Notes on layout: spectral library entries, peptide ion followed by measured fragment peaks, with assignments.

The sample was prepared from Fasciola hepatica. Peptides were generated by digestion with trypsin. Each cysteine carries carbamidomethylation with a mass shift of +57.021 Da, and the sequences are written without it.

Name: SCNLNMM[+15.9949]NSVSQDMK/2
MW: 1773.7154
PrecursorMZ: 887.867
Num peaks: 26
248.071 250 b2
344.097 283 b3-H2O
362.103 375
393.188 250 y3
519.644 250
608.265 999 y5
609.309 250
720.295 375
794.385 662 y7
847.356 250
867.356 250
870.354 250
908.412 910 y8
965.303 250
981.375 250 b8
1040.398 250
1055.448 408 y9
1122.494 250 y10-CH4SO
1187.476 283
1226.413 250
1300.530 749 y11
1301.552 375
1311.502 250
1527.672 408 y13
1528.701 375
1669.674 250 y14-H2O
Confidence: almost certain, 98%